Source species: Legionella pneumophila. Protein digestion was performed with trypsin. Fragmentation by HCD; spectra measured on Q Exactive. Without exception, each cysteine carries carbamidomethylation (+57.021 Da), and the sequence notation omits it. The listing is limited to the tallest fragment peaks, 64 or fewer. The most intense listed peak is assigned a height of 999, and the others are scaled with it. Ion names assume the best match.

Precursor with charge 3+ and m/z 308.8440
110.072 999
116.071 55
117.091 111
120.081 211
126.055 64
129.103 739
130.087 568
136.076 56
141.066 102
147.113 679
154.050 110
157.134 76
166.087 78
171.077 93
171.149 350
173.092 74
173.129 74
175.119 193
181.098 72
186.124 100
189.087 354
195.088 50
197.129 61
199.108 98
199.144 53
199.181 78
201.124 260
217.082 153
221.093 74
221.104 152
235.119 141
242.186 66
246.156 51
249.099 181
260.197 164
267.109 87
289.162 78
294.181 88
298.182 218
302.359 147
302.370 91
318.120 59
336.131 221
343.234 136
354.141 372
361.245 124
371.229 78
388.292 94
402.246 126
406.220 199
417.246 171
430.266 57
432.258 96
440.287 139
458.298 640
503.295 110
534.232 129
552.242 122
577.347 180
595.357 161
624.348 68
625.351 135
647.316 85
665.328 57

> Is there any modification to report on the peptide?
No modifications to list.

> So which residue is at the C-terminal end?
Lysine (K)

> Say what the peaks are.
y_1 +K	147.113
y_2 +I	260.197
y_3 +T	361.245
y_4 +P	458.298
y_5 +H	595.357
y_5++	298.182
y_7++ +SE	406.220
b_2 +IS	201.124
b_6	665.328
y_1-H2O	129.103
y_1-NH3	130.087
y_2-H2O	242.186
y_3-H2O	343.234
y_4-H2O	440.287
y_5-H2O	577.347
b_6-H2O	647.316
a_2	173.129
internal PT-H2O	181.098
internal SE-CO	189.087
internal PT	199.108
internal SE	217.082
internal HP	235.119
internal EH-H2O	249.099
internal EH	267.109
internal SEH-H2O	336.131
internal SEH	354.141
Imm-H	110.072

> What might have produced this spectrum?
ISEHPTIK, firm

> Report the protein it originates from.
TerC family protein (JBJ86_03185, A0AAN5PG63), residues 179 to 186 (shared; other genes: 3).

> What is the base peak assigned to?
m/z 110.072 is due to Imm-H, that is, the immonium ion of histidine.